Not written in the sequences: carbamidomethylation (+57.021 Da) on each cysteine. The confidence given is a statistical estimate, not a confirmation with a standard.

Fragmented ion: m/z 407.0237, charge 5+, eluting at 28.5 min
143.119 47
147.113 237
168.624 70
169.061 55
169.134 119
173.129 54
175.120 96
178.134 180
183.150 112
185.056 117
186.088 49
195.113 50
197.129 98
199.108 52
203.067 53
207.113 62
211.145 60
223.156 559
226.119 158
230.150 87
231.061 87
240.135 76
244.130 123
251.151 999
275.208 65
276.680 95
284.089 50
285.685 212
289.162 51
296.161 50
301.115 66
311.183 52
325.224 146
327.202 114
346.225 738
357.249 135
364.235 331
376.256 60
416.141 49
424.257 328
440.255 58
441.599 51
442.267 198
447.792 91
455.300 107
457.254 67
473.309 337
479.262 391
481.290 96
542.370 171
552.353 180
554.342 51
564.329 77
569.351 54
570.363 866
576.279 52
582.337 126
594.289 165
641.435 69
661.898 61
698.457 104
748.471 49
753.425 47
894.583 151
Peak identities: 147.113 (y(1)) | 275.208 (y(2)) | 376.256 (y(3)) | 473.309 (y(4)) | 570.363 (y(5)) | 285.685 (y(5)++) | 698.457 (y(6)) | 894.583 (y(8)) | 447.792 (y(8)++) | 569.351 (y(10)++) | 661.898 (y(12)++) | 441.599 (y(12)+++) | 251.151 (b(2)) | 364.235 (b(3)) | 479.262 (b(4)) | 240.135 (b(4)++) | 594.289 (b(5)) | 455.300 (y(4)-H2O) | 552.353 (y(5)-H2O) | 276.680 (y(5)-H2O++) | 346.225 (b(3)-H2O) | 576.279 (b(5)-H2O) | 223.156 (a(2)) | 169.134 (PV-CO internal) | 186.088 (GQ internal) | 195.113 (PP internal) | 197.129 (PV internal) | 199.108 (PT internal) | 203.067 (DD-CO internal) | 230.150 (TK internal) | 231.061 (DD internal) | 244.130 (DK internal) | 296.161 (PPT internal) | 301.115 (N[Deamidated]GQ internal) | 325.224 (KPV internal) | 327.202 (PTK internal) | 416.141 (DN[Deamidated]GQ internal) | 424.257 (KPPT internal) | 440.255 (DKPV internal)
Candidate: HLLDDN[Deamidated]GQDKPVKPPTKK
Reliability: 0.95
Modified residues: deamidation on N6; Elemental formula: C89H147N25O29; Error: +1.2 ppm; From protein: Calpastatin (CAST, P20810); Protein positions: 620-637; Neutral mass: 2030.082 Da; Residues whose order the peaks leave open: H1-L2, G7-Q8, D9-K10, P11-V12

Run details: Sample species: Homo sapiens. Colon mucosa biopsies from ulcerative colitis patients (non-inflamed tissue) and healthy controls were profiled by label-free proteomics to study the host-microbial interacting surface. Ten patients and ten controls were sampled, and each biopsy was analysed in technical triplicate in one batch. The sample: material: colon mucosa biopsy (sigmoid); clinical group: healthy control; method: nanoLC C18, Q Exactive Plus, positive DDA, label-free. Protein cleavage by trypsin. Fragmentation: HCD.